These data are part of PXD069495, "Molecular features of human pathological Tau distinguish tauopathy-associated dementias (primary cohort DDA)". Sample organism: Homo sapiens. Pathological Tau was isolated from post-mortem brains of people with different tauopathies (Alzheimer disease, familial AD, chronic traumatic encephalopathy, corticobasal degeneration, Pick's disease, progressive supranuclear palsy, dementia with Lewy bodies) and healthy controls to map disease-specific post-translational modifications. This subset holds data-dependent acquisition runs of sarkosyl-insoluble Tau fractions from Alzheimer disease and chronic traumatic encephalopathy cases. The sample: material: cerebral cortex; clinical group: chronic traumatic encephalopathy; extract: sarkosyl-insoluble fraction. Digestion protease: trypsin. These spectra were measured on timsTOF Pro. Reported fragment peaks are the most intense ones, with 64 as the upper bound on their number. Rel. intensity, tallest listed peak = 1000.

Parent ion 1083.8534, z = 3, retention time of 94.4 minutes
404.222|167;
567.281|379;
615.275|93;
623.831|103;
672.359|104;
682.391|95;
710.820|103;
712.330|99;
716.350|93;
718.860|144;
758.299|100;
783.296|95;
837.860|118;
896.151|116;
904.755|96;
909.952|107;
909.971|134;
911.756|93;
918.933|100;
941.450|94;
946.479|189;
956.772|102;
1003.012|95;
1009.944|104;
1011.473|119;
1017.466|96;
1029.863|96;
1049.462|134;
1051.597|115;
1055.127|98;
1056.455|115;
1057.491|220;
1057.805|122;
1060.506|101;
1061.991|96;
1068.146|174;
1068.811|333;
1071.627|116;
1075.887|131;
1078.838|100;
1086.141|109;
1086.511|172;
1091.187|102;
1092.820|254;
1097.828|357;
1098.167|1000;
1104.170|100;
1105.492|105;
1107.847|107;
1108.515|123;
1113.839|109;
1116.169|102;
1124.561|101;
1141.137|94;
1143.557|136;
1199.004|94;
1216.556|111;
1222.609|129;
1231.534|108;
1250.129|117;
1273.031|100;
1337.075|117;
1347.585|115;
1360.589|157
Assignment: KPVIAAVNGYAFGGGC(pam)ELAMM(ox)C(pam)DIIYAGEK
Probability correct: 40%
Alternatives: KPVIAAVNGYAFGGGC(pam)ELAM(ox)MC(pam)DIIYAGEK (20%)
The fragments leave the site open.
Observed mass: 3248.538 Da
Fragment assignments, taking the likeliest candidate: y4 = 404.222, y5 = 567.281, y10²⁺ = 615.275, y11 = 1360.589, y18²⁺ = 1009.944, b18²⁺ = 909.971